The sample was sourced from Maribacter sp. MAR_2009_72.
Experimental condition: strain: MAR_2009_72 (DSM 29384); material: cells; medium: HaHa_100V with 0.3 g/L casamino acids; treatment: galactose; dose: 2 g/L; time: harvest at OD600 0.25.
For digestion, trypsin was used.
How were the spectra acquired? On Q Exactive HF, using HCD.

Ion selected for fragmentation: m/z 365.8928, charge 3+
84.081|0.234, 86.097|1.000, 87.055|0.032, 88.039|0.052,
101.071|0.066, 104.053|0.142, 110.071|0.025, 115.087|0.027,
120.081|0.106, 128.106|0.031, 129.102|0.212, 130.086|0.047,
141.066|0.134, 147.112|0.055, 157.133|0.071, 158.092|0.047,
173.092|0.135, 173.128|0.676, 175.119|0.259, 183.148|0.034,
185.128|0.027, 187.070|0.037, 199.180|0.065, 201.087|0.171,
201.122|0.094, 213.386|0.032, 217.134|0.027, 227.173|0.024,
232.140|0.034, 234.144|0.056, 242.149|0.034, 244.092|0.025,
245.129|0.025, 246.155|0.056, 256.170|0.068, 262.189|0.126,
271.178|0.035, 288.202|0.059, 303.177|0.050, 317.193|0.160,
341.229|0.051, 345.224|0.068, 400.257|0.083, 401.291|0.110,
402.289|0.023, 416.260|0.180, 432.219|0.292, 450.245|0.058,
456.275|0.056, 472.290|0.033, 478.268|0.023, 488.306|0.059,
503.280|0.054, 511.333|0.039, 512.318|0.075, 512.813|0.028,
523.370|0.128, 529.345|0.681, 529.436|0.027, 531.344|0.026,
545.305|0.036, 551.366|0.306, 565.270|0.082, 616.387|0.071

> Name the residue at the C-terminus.
Arginine, i.e. R.

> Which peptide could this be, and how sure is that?
ALRPLIDAAR
Match probability: 99%
Not ruled out: none found

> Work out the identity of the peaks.
175.119 = y1, 246.155 = y2, 317.193 = y3, 432.219 = y4, 545.305 = y5, 456.275 = y8 2+, 512.813 = y9 2+, 185.128 = b2, 341.229 = b3, 551.366 = b5, 158.092 = y1-NH3, 157.133 = a2, 523.370 = a5, 86.097 = imm L/I, 88.039 = imm D

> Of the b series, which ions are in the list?
b2, b3 and b5.

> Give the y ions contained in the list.
y1, y2, y3, y4, y5, y8 and y9.

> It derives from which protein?
CBS domain-containing protein (SAMN05192545_1909, A0ABY0UHX8, Maribacter dokdonensis), residues 532 to 541 (not unique: other genes encoding it, 3).